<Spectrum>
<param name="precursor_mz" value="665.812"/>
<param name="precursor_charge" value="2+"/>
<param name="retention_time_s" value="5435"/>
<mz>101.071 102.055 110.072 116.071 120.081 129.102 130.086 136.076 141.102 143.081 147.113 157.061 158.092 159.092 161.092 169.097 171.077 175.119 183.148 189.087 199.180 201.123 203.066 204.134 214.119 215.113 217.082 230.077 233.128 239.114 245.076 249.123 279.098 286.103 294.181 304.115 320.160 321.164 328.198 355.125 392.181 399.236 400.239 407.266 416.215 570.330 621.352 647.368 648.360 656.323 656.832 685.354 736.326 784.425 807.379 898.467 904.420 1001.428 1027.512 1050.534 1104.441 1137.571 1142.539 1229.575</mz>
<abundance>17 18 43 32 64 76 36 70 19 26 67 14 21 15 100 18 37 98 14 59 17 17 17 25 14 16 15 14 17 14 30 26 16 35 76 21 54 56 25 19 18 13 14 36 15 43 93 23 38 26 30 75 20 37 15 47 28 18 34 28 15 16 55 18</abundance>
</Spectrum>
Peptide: TSDENVDYLFK (near certain, 99%)
Calculated mass: 1329.6089 Da | Cleavages seen: 10 of 10 | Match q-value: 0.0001 | Protein's organism: Mus musculus
Peak annotations: 161.092 is a2 | 294.181 is y2 | 129.102 is y1-H2O | 685.354 is y5 | 136.076 is Y immonium | 147.113 is y1 | 120.081 is F immonium | 189.087 is b2 | 1142.539 is y9 | 898.467 is y7 | 570.330 is y4 | 784.425 is y6 | 171.077 is b2-H2O | 407.266 is y3 | 130.086 is y1-NH3 | 286.103 is b3-H2O | 1027.512 is y8 | 245.076 is int DE | 304.115 is b3 | 1229.575 is y10 | 392.181 is int DYL | 102.055 is E immonium | 203.066 is int SD | 279.098 is int DY | 217.082 is int DE-CO | 214.119 is int NV

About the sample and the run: Taxonomy: Mus musculus. Experimental condition: genotype: wild type; material: intestine; extract: integral membrane fraction (carbonate-extracted); time: adult. The digesting enzyme was trypsin.